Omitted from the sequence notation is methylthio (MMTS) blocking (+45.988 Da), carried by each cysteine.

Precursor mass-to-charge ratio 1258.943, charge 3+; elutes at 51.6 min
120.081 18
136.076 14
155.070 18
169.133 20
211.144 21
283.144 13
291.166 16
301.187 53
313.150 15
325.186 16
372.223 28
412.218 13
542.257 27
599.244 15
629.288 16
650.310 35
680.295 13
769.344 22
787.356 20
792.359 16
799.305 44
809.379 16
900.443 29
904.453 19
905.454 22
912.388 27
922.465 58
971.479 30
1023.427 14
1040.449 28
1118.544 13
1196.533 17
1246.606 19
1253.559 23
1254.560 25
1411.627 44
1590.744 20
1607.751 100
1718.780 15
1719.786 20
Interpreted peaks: y3 291.166, y8 650.310, y9 799.305, y10 912.388, y11 1040.449, y13 1196.533, y14 1253.559, y16 1411.627, y18 1607.751, b5 599.244, b7 809.379, b8 922.465, y11-NH3 1023.427, y19-NH3 1718.780, b7-NH3 792.359, b8-H2O 904.453, a2 283.144, int. PI 211.144, int. PSQ 313.150, int. NPI 325.186, int. SNPI 412.218, int. PSQSAA 542.257, imm. F 120.081, imm. Y 136.076, y14 13C 1254.560, y19-NH3 13C 1719.786
Top candidate: YFSSNPIIPSQSAASSAIAFQPVGTGGVQLCGGGSTGSK (90%)
Molecular formula: C163H256N44O55S2
Backbone bonds with an ion: 12 of 38
Protein: Corneodesmosin (CDSN, Q15517)
Residues: 350-388
Organism: Homo sapiens
Neutral mass: 3773.807 Da
Order not shown by the fragments: Y1-N5, P6-I7, P9-Q21, P22-V23, G24-T25, G27-V28, G32-T36, G37-K39

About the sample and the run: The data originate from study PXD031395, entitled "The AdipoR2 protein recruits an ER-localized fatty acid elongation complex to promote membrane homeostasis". Species in the dataset: Caenorhabditis elegans and Homo sapiens. Sample conditions: strain: HEK293; material: cells; genotype: HA::AdipoR2 stable expression; extract: anti-HA immunoprecipitate; method: Q Exactive HF, HCD. Digested with trypsin. These are HCD spectra.